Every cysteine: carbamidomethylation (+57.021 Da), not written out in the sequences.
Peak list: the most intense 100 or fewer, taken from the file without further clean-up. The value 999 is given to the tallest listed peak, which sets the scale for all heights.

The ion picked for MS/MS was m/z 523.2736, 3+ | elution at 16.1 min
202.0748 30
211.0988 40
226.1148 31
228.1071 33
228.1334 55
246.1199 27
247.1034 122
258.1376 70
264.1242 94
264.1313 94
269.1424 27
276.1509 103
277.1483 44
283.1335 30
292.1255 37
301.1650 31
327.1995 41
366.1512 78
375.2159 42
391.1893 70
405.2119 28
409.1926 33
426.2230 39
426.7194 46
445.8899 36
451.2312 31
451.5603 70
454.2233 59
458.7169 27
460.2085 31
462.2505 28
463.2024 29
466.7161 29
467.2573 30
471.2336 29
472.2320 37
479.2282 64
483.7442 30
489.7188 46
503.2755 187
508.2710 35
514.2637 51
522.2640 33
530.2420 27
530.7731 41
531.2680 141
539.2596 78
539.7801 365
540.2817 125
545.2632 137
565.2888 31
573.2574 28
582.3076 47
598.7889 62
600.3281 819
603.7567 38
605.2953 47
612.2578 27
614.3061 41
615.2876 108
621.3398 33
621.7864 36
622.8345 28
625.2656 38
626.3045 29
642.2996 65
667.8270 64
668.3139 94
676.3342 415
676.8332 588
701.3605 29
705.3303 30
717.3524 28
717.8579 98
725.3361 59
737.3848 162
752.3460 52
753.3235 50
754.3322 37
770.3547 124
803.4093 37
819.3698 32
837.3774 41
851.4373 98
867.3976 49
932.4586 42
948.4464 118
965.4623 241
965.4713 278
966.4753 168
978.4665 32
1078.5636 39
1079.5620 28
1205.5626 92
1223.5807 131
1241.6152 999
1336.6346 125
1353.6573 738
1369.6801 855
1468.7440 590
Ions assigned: 276.1509 y2; 375.2159 y3; 503.2755 y4; 600.3281 y5; 737.3848 y6; 851.4373 y7; 426.2230 y7++; 965.4713 y8; 1078.5636 y9; 539.7801 y9++; 1241.6152 y10; 1369.6801 y11; 1468.7440 y12; 327.1995 b3; 258.1376 y2-H2O; 582.3076 y5-H2O; 948.4464 y8-NH3; 530.7731 y9-H2O++; 531.2680 y9-NH3++; 676.3342 y11-H2O++; 676.8332 y11-NH3++; 226.1148 int(PQ); 228.1334 int(VQ); 264.1313 int(QY-CO); 292.1255 int(QY); 366.1512 int(NNH); 405.2119 int(QYL); 454.2233 int(PQVE); 463.2024 int(NNHP); 479.2282 int(LNNH); 540.2817 y9++ isotope; 966.4753 y8 isotope; 1079.5620 y9 isotope
Ranked matches:
#1 VVQYLNNHPQVEK 99%
Mods: none; Backbone bonds with an ion: 11 of 12; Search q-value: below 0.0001; Order not fixed by the main ion series: E12-K13

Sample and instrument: Digestion was done with trypsin.